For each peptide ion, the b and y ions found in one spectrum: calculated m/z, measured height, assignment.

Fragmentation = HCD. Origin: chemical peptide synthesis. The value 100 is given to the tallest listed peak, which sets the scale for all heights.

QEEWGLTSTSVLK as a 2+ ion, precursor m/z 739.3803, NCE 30
147.113  41% = y_1
258.108  67% = b_2
260.197  45% = y_2
359.265  7% = y_3
387.151  54% = b_3
446.297  17% = y_4
547.345  17% = y_5
634.377  38% = y_6
735.425  92% = y_7
848.509  24% = y_8
905.530  100% = y_9
1091.609  28% = y_10
1220.652  7% = y_11

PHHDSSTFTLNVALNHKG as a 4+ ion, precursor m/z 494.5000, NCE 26
186.593  3% = b_3²⁺
204.134  7% = y_2
235.119  14% = b_2
244.106  17% = b_4²⁺
284.664  7% = y_5²⁺
287.622  28% = b_5²⁺
320.182  22% = y_6²⁺
331.138  11% = b_6²⁺
341.193  17% = y_3
369.716  17% = y_7²⁺
372.178  7% = b_3
381.662  18% = b_7²⁺
426.738  18% = y_8²⁺
438.910  4% = y_12³⁺
455.196  14% = b_8²⁺
455.236  22% = y_4
483.280  27% = y_9²⁺
487.205  5% = b_4
505.720  75% = b_9²⁺
533.804  42% = y_10²⁺
562.262  33% = b_10²⁺
568.320  59% = y_5
574.237  6% = b_5
607.338  46% = y_11²⁺
619.283  81% = b_11²⁺
626.647  5% = y_17³⁺
639.357  100% = y_6
657.862  19% = y_12²⁺
661.269  8% = b_6
668.818  15% = b_12²⁺
701.378  17% = y_13²⁺
738.426  23% = y_7
762.317  14% = b_7
852.469  25% = y_8
909.385  11% = b_8
965.553  4% = y_9
1123.517  4% = b_10

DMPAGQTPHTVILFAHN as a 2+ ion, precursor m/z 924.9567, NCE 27
133.061  1% = y_1
247.075  4% = b_2
270.120  25% = y_2
341.157  11% = y_3
344.127  4% = b_3
415.165  2% = b_4
472.186  3% = b_5
488.225  7% = y_4
574.814  2% = y_10²⁺
600.245  2% = b_6
601.309  9% = y_5
625.338  3% = y_11²⁺
689.367  3% = y_12²⁺
701.292  8% = b_7
714.393  6% = y_6
717.878  10% = y_13²⁺
753.397  2% = y_14²⁺
754.882  2% = b_14²⁺
790.401  2% = b_15²⁺
801.923  100% = y_15²⁺
813.462  5% = y_7
858.930  11% = b_16²⁺
867.443  15% = y_16²⁺
914.509  4% = y_8
1036.452  2% = b_10
1051.568  3% = y_9
1135.520  4% = b_11
1148.621  28% = y_10
1248.604  4% = b_12
1249.669  8% = y_11
1361.688  2% = b_13
1377.727  2% = y_12
1434.749  2% = y_13
1508.757  2% = b_14

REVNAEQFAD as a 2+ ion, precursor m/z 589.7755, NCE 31
134.045  13% = y_1
205.082  39% = y_2
285.653  6% = b_5²⁺
286.151  4% = b_2
350.175  35% = b_6²⁺
352.150  10% = y_3
385.219  7% = b_3
414.204  18% = b_7²⁺
480.209  2% = y_4
487.738  16% = b_8²⁺
499.262  14% = b_4
570.299  31% = b_5
699.342  44% = b_6
827.401  100% = b_7
974.469  24% = b_8

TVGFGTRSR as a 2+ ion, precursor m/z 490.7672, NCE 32
175.119  39% = y_1
201.123  80% = b_2
258.145  39% = b_3
260.154  4% = y_4²⁺
262.151  12% = y_2
288.664  10% = y_5²⁺
362.198  14% = y_6²⁺
390.709  73% = y_7²⁺
405.213  4% = b_4
418.252  6% = y_3
440.243  55% = y_8²⁺
576.321  25% = y_5
719.383  12% = b_7
723.390  10% = y_6
780.411  100% = y_7
806.416  12% = b_8
879.480  4% = y_8

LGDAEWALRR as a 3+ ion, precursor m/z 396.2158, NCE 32
171.113  5% = b_2
175.119  24% = y_1
258.174  2% = y_4²⁺
286.140  2% = b_3
331.220  2% = y_2
351.214  23% = y_5²⁺
415.735  7% = y_6²⁺
444.304  2% = y_3
451.254  70% = y_7²⁺
508.767  23% = y_8²⁺
515.341  5% = y_4
537.278  100% = y_9²⁺
701.421  4% = y_5
830.463  1% = y_6

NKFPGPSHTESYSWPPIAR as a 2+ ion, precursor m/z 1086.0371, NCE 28
175.119  7% = y_1
243.145  11% = b_2
246.156  2% = y_2
390.214  24% = b_3
456.293  2% = y_4
487.266  2% = b_4
544.288  2% = b_5
553.346  31% = y_5
739.425  2% = y_6
814.397  6% = y_14²⁺
826.457  2% = y_7
842.908  2% = y_15²⁺
865.432  5% = b_8
891.434  100% = y_16²⁺
964.968  30% = y_17²⁺
966.479  3% = b_9
1029.016  3% = y_18²⁺
1076.552  6% = y_9
1095.522  2% = b_10
1205.595  2% = y_10
1306.643  4% = y_11
1443.702  2% = y_12
1781.861  5% = y_16

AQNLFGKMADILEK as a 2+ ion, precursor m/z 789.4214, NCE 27
147.113  33% = y_1
200.103  45% = b_2
276.155  41% = y_2
314.146  52% = b_3
389.239  31% = y_3
427.230  45% = b_4
502.324  49% = y_4
538.763  10% = b_10²⁺
574.298  17% = b_5
576.310  7% = y_10²⁺
595.305  10% = b_11²⁺
617.350  15% = y_5
631.320  2% = b_6
632.852  9% = y_11²⁺
651.847  6% = b_12²⁺
688.388  16% = y_6
689.874  64% = y_12²⁺
716.369  6% = b_13²⁺
753.903  14% = y_13²⁺
759.415  13% = b_7
819.428  35% = y_7
890.455  7% = b_8
947.523  13% = y_8
961.492  8% = b_9
1004.544  100% = y_9
1076.519  44% = b_10
1151.613  79% = y_10
1189.603  22% = b_11
1264.697  20% = y_11
1302.688  20% = b_12
1378.740  21% = y_12
1431.730  15% = b_13